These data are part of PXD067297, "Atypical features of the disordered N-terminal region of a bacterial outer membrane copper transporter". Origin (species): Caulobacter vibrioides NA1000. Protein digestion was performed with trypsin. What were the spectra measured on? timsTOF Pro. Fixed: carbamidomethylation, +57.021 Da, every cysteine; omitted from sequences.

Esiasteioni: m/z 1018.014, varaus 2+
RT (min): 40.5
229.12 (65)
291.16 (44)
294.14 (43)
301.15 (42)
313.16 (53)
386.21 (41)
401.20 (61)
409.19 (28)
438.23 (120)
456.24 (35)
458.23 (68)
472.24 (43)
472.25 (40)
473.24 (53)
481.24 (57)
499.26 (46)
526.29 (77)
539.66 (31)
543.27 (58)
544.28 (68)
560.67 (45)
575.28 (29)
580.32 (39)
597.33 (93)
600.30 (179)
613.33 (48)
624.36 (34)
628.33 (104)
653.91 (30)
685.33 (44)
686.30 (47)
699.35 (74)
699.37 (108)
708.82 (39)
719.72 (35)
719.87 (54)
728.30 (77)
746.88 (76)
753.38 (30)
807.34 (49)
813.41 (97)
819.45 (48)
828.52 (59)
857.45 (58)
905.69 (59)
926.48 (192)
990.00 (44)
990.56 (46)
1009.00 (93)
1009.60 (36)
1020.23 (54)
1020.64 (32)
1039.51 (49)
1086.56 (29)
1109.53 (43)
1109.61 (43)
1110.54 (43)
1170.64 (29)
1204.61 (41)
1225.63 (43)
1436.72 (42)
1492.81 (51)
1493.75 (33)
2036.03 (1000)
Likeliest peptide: DITAAAGVNLASVNYHFGSK
Confidence: 0.99
Modified residues: none | Chemical formula: C90H139N25O29 | Calculated mass: 2034.0171 Da | Intensity explained: 29% | Cleavages seen: 11 of 19 | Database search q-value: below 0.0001
Fragment annotation: 229.12 is b2; 291.16 is y3; 301.15 is int. SVN; 401.20 is b4; 438.23 is y4; 472.24 is b5; 543.27 is b6; 575.28 is y5; 600.30 is b7; 699.37 is b8; 746.88 is y14^2; 813.41 is b9; 926.48 is b10; 1009.00 is parent-18^2; 1109.53 is y10; 1110.54 is y10+i; 1204.61 is y11-18